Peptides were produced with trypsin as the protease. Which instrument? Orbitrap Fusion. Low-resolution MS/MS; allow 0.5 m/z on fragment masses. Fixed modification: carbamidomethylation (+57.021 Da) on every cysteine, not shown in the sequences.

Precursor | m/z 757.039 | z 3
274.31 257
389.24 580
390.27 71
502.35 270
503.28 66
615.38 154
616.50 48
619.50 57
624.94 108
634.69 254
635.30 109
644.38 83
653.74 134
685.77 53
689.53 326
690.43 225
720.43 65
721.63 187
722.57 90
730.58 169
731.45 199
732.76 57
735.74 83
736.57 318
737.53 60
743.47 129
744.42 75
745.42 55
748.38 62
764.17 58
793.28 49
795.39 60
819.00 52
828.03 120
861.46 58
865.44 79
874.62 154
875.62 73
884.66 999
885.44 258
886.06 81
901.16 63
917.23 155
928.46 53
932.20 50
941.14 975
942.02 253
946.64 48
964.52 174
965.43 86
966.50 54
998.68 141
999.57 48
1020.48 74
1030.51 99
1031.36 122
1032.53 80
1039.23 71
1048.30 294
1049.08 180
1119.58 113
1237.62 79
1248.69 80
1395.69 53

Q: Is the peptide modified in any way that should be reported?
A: No reportable modification.

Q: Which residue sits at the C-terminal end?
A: Arginine, symbol R.

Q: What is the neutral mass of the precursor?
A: Subtract 1.00728 from the m/z and multiply the result by 3: 2268.095 Da.

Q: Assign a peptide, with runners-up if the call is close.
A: LTGEYATEVSDASAMQLLDVR 99%

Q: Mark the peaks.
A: 884.66: b17^2, 941.14: b18^2, 389.24: y3, 689.53: b14-H2O^2, 736.57: b7, 1048.30: b20^2, 502.35: y4, 274.31: y2, 964.52: b9, 874.62: y7, 615.38: y5, 998.68: b19^2, 653.74: y12^2 or b13-H2O^2, 743.47: y6, 828.03: b16^2, 635.30: b6, 965.43: b9 isotope, 644.38: y12-H2O^2, 1237.62: b12, 865.44: b8, 744.42: y6 isotope, 1039.23: b20-H2O^2, 390.27: y3 isotope, 503.28: y4 isotope, 737.53: b7 isotope, 764.17: b15^2, 619.50: b12^2, 1395.69: b14, 928.46: y8-NH3, 819.00: b16-H2O^2, 932.20: b18-H2O^2, 616.50: y5 isotope

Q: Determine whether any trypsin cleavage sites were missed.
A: The peptide contains none.

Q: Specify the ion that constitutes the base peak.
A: The signal at m/z 884.66 is annotated b17^2: the first 17 residues (LTGEYATEVSDASAMQL), charge 2+.

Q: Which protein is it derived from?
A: Xylulose kinase (xylB_5, A0A6N3B300), residues 166 to 186; the same sequence is also encoded elsewhere (other genes: 1).

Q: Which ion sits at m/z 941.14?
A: m/z 941.14 is due to b18^2, that is, the first 18 residues (LTGEYATEVSDASAMQLL), charge 2+.